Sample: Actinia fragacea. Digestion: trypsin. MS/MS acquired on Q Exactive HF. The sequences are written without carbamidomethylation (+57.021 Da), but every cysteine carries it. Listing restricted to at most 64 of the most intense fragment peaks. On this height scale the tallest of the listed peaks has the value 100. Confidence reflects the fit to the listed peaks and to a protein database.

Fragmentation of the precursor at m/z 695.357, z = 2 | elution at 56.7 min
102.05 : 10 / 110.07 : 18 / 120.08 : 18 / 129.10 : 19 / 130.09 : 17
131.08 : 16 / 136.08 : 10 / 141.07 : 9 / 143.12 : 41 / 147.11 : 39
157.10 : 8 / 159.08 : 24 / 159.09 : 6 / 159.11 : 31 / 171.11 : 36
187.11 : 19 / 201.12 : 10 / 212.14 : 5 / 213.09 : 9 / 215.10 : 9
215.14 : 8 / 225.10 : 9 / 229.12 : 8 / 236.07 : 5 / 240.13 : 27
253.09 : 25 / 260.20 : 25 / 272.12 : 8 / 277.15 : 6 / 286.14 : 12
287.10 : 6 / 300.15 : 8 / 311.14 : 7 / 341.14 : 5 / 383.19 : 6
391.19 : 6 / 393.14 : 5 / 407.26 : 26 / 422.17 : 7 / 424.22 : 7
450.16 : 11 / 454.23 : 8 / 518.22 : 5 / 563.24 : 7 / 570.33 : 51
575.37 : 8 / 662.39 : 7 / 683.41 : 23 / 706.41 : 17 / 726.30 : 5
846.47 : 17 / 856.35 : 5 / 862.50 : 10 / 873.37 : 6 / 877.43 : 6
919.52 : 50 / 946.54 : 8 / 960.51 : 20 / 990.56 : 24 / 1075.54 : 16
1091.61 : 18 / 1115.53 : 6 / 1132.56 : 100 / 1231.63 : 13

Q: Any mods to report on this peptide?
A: No.

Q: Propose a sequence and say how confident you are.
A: ASVGDNYIYFIK
Estimated probability: 99%

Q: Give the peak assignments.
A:
mz,ion
147.11,y1
260.20,y2
407.26,y3
570.33,y4
683.41,y5
846.47,y6
960.51,y7
1075.54,y8
1132.56,y9
1231.63,y10
159.08,b2
129.10,y1-H2O
130.09,y1-NH3
1115.53,y9-NH3
141.07,b2-H2O
240.13,b3-H2O
131.08,a2
157.10,int VG
159.11,int SV-CO
187.11,int SV
272.12,int VGD
277.15,int YI
287.10,int GDN
311.14,int YF
391.19,int NYI
393.14,int DNY
424.22,int IYF
450.16,int GDNY
120.08,immonium F
136.08,immonium Y